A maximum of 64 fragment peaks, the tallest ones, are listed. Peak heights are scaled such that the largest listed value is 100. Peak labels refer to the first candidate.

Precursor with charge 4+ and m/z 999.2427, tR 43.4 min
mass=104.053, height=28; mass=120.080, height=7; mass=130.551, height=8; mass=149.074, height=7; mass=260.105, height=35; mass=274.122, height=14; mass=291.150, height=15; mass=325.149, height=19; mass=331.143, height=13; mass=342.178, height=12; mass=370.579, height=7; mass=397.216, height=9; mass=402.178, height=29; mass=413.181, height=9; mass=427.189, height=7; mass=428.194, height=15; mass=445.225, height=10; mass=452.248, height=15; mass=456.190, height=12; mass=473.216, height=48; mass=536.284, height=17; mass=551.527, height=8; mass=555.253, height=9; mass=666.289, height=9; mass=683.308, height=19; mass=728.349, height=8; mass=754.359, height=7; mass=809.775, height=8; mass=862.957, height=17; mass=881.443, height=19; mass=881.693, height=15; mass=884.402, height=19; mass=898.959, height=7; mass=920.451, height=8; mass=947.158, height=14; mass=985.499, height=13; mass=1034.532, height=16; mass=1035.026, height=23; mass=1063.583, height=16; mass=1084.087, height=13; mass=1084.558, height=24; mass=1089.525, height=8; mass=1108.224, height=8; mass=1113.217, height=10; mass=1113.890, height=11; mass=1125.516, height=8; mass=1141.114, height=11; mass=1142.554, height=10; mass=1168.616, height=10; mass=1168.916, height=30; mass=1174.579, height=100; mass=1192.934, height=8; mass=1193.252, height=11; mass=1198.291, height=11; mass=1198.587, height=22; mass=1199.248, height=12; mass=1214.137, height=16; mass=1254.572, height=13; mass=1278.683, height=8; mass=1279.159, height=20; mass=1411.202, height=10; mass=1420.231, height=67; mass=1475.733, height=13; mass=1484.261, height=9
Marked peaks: immonium M = 104.053, immonium F = 120.080, int. MQ = 260.105, b3 = 274.122, int. AMQ = 331.143, b4 = 402.178, int. PWE = 413.181, int. MQAP = 428.194, a5 = 445.225, y4 = 452.248, b5-NH3 = 456.190, b5 = 473.216, int. PSAGNQ = 555.253, b8 = 728.349, y21^3 = 809.775, y15^2 = 862.957, y8 = 884.402, y24^3 = 947.158, y18^2 = 1034.532, y18^2 M+1 = 1035.026, y28^3 = 1089.525, y29^3 = 1113.217, y31^3 = 1174.579, y21^2 = 1214.137, y11 = 1254.572, y24-H2O^2 = 1411.202, y24^2 = 1420.231, y25-NH3^2 = 1475.733, y25^2 = 1484.261
Potential peptides:
1. AAMQAPSAGNQQPWEFIVVEDKKTLEQLSETDAYAK | highly likely, 90%
Modified residues: none; Monoisotopic mass: 3992.9466 Da; Precursor error: -1.2 ppm; Explained intensity: 57%; Backbone bonds with an ion: 13 of 35; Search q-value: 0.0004; Protein: Nitroreductase family protein (CPZ25_002615, A0A4P9C4L3); Location: 29-64; Species: Eubacterium maltosivorans; Precursor neutral mass: 3992.942 Da; Residues the ladder does not order: A1-M3, P6-S7, G9-Q11, P13-E15, F16-V18, V19-D21, K22-L25, E26-L28, S29-D32, A33-K36

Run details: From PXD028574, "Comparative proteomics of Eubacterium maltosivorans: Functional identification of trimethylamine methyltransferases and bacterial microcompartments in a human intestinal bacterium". Species: Eubacterium maltosivorans. Sample details: material: cells; medium: basal medium with 2.5 g/L peptone and 2.5 g/L yeast extract; treatment: betaine; dose: 20 mM; time: late exponential phase. Protease: trypsin. Tandem mass spectra were obtained on Orbitrap Exploris 480 by means of HCD fragmentation.